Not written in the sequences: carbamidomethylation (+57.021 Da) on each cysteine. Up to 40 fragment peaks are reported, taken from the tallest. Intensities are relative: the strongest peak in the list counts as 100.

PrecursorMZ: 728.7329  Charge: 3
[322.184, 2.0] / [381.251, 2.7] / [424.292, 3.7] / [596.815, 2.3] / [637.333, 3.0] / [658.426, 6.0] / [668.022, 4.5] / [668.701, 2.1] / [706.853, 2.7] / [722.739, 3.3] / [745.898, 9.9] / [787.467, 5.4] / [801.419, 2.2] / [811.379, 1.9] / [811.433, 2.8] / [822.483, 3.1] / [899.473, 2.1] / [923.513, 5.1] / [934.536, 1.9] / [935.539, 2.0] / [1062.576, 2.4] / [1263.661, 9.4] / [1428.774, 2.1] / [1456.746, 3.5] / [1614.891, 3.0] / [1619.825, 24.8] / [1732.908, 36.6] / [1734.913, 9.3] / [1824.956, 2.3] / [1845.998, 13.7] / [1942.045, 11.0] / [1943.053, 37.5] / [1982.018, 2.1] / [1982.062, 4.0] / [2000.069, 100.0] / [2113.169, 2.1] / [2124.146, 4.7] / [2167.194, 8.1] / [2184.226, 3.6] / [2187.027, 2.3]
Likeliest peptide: ALGPIIEQVAEEFEGKAVVGK (0.99)
Molecular formula: C99H162N24O31
Intensity explained: 77%
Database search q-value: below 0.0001
Protein: Thioredoxin (trxA, A0A3M7L998)
Location: 35-55
Taxon: Chryseobacterium nematophagum
Neutral mass: 2183.177 Da
Order taken from the database: G15-K21
Labelled peaks:
- internal-LGPI, 381.251
- y11++, 596.815
- y7, 658.426
- p-H2O+++, 722.739
- y14++, 745.898
- y8, 787.467
- y15-H2O++, 801.419
- b8, 822.483
- y17++, 923.513
- y9, 934.536
- y9 M+1, 935.539
- y12, 1263.661
- y15, 1619.825
- y16, 1732.908
- y17, 1845.998
- y18, 1943.053
- y19-H2O, 1982.062
- y19, 2000.069
- y20, 2113.169

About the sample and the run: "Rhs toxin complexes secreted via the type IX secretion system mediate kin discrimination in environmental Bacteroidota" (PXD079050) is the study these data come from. The sample comes from Chryseobacterium nematophagum. Enzyme: trypsin. Which instrument? timsTOF HT.